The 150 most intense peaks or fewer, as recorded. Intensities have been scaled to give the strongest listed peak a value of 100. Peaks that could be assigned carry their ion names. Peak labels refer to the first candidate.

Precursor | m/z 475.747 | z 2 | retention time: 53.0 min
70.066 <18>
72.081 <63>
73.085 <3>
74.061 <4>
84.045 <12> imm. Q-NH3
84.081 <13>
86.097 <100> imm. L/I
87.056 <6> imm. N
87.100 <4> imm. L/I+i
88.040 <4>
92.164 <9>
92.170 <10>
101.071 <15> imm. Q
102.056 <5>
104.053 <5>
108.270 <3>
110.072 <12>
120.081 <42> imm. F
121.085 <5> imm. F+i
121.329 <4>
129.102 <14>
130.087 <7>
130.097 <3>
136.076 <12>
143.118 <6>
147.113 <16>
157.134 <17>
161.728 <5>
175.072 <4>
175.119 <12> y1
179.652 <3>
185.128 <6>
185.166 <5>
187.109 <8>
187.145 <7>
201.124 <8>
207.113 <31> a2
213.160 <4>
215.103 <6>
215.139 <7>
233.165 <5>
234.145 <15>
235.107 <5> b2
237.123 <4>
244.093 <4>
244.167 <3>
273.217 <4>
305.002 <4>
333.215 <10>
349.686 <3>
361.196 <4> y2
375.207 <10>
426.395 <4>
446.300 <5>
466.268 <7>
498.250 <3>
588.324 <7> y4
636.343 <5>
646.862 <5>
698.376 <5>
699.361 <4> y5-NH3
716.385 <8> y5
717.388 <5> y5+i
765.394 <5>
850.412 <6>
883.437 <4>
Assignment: SFQNLWR
Confidence: good, 90%
Other contenders: none
Calculated mass: 949.4770 Da
Backbone bonds with an ion: 4 of 6
Species: Mus musculus
Precursor neutral mass: 949.479 Da
Order taken from the database: S1-F2, N4-L5

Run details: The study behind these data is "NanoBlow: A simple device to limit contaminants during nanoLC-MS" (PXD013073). The sample is from Mus musculus. Sample conditions: material: brain tryptic digest; dose: 100 ng peptide injected. Digestion of the proteins employed trypsin. Setup: Q Exactive, HCD.